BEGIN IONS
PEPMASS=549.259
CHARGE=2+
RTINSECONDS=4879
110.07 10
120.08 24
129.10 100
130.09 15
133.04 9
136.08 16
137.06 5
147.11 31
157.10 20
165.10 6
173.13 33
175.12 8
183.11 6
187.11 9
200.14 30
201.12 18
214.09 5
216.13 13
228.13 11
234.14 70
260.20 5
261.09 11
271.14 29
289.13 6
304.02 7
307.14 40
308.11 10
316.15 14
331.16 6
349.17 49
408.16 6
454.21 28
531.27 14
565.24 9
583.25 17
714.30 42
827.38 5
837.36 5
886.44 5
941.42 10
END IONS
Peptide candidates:
* GVNIMEFC[Carbamidomethyl]K (almost certain)
Matched intensity: 60% | Protein: Large ribosomal subunit protein uL11 (rplK, A0AAI8QGS6) | Residues: 32-40 | Species: Helicobacter cinaedi | Neutral mass: 1096.503 Da | Order not shown by the fragments: G1-V2
Peak identities:
ion	m/z
y1	147.11
y2	307.14
y3	454.21
y4	583.25
y5	714.30
y6	827.38
y7	941.42
b2	157.10
b3	271.14
y1-NH3	130.09
y2-H2O	289.13
y4-H2O	565.24
a2	129.10
NI-CO internal	200.14
NI internal	228.13
ME internal	261.09
FC[Carbamidomethyl] internal	308.11
MEF internal	408.16
immonium F	120.08
immonium C(cam)	133.04

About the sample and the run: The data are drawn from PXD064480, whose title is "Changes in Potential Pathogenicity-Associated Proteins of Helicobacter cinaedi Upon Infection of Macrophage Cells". The sample analysed here came from Helicobacter cinaedi CCUG 18818 = ATCC BAA-847. Sample conditions: strain: ATCC BAA-847. Digestion protease: trypsin. Spectrometer: Q Exactive HF.